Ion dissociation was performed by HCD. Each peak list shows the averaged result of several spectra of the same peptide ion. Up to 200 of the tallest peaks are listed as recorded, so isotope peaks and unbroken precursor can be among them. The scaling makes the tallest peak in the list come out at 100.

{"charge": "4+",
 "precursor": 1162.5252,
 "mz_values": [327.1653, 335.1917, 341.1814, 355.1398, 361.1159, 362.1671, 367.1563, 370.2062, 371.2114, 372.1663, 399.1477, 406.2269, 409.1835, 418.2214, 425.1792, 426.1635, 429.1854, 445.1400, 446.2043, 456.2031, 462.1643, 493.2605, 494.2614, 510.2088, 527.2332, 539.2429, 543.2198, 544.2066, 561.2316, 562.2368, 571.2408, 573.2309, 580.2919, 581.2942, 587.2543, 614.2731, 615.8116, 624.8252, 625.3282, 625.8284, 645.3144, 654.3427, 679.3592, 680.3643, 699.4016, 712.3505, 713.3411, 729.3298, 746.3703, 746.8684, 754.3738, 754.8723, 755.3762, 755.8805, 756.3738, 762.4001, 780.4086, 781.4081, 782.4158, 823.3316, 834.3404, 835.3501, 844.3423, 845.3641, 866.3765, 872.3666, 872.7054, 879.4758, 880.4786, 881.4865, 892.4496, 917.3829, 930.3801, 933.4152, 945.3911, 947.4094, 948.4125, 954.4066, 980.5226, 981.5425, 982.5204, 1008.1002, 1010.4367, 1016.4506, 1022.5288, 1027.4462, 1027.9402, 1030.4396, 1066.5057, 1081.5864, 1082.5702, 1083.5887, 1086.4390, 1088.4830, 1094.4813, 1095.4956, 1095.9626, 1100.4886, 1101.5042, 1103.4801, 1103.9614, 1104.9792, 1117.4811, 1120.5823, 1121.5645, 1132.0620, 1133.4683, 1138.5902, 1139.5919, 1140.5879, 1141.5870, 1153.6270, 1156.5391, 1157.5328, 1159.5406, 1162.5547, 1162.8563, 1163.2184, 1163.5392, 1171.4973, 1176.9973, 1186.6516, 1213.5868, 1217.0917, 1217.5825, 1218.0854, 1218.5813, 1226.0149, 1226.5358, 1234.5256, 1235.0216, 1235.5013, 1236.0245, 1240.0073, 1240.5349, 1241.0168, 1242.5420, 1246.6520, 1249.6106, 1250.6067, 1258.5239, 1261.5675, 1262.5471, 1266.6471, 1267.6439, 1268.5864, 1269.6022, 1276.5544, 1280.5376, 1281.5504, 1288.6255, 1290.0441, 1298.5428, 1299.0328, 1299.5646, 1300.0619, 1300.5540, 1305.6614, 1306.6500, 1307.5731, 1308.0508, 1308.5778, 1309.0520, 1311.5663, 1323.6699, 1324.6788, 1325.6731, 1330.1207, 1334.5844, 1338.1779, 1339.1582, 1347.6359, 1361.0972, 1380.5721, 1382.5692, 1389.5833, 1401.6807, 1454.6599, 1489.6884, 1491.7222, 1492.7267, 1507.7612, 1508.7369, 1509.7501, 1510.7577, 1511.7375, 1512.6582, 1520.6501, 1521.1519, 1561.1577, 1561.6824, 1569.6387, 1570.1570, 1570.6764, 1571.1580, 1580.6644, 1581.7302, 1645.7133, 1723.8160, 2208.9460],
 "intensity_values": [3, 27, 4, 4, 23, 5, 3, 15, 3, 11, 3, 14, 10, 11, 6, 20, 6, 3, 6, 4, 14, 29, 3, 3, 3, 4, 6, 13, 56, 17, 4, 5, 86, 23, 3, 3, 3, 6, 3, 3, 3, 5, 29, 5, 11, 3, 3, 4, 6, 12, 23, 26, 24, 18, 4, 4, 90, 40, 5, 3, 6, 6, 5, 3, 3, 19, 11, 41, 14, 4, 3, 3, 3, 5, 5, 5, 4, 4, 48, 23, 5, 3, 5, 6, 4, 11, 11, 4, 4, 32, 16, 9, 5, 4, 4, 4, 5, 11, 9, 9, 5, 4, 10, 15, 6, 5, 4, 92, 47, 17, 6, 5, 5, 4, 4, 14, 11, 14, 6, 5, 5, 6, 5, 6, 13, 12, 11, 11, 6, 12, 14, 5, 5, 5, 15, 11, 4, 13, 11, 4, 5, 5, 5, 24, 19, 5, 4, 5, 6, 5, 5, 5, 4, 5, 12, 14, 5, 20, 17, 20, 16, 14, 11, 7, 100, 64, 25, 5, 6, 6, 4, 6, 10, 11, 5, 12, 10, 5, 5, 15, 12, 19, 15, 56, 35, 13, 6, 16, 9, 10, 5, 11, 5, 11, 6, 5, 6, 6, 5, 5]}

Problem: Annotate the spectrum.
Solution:
| m/z | ion |
|---|---|
| 335.19 | y3 +STK |
| 406.23 | y4 +A |
| 493.26 | y5 +S |
| 580.29 | y6 +S |
| 679.36 | y7 +V |
| 780.41 | y8 +T |
| 879.48 | y9 +V |
| 980.52 | y10 +T |
| 1138.59 | y12 +GT |
| 1266.65 | y13 +Q |
| 1323.67 | y14 +G |
| 1509.75 | y15 +W |
| 1268.59 | y33 3+ |
| 446.20 | b4 |
| 561.23 | b5 +D |
| 729.33 | b7 +PA |
| 844.34 | b8 +D |
| 945.39 | b9 +T |
| 1117.48 | b11 +AT |
| 1280.54 | b12 +Y |
| 1177.00 | b20 2+ |
| 762.40 | y8-H2O |
| 1120.58 | y12-H2O |
| 1121.56 | y12-NH3 |
| 1249.61 | y13-NH3 |
| 624.83 | y13-H2O 2+ |
| 1305.66 | y14-H2O |
| 1491.72 | y15-H2O |
| 746.37 | y15-H2O 2+ |
| 746.87 | y15-NH3 2+ |
| 543.22 | b5-H2O |
| 544.21 | b5-NH3 |
| 1262.55 | b12-H2O |
| 1298.54 | b22-H2O 2+ |
| 1380.57 | b23-NH3 2+ |
| 1561.16 | b26-NH3 2+ |
| 361.12 | internal NMD |
| 362.17 | internal FDV |
| 372.17 | internal WGQ |
| 399.15 | internal DPAD |
| 409.18 | internal FNF |
| 425.18 | internal NFY |
| 426.16 | internal YFD |
| 429.19 | internal WGQG |
| 456.20 | internal PADTA |
| 462.16 | internal TNMD |
| 573.23 | internal FYFD |
| 494.26 | y5 M+1 |
| 562.24 | b5 M+1 |
| 581.29 | y6 M+1 |
| 625.33 | y13-H2O 2+ M+1 |
| 625.83 | y13-H2O 2+ M+2 |
| 680.36 | y7 M+1 |
| 781.41 | y8 M+1 |
| 782.42 | y8 M+2 |
| 880.48 | y9 M+1 |
| 881.49 | y9 M+2 |
| 981.54 | y10 M+1 |
| 1139.59 | y12 M+1 |
| 1140.59 | y12 M+2 |
| 1141.59 | y12 M+3 |
| 1250.61 | y13-NH3 M+1 |
| 1267.64 | y13 M+1 |
| 1281.55 | b12 M+1 |
| 1299.03 | b22-H2O 2+ M+1 |
| 1306.65 | y14-H2O M+1 |
| 1324.68 | y14 M+1 |
| 1325.67 | y14 M+2 |
| 1492.73 | y15-H2O M+1 |
| 1510.76 | y15 M+1 |
| 1511.74 | y15 M+2 |
| 1561.68 | b26-NH3 2+ M+1 |

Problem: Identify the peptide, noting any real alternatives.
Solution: VTNMDPADTATYYC(cam)ARDM(ox)IFNFYFDVWGQGTTVTVSSASTK
Conf.: strong, 90%
Lower-ranked matches: VTNMDPADTATYYC(cam)ARDMIFNFYFDVW(ox)GQGTTVTVSSASTK, very weak, 10%
The site of the modification is ambiguous.

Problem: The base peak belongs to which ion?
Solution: mz=1323.6699; ion=y14; description=the last 14 residues (GQGTTVTVSSASTK), charge 1+

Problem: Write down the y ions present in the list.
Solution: y3, y4, y5, y6, y7, y8, y9, y10, y12, y13, y14, y15 and y33.

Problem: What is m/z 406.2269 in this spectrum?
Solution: Ion y4 is the peak at m/z 406.2269: the last 4 residues (ASTK), charge 1+.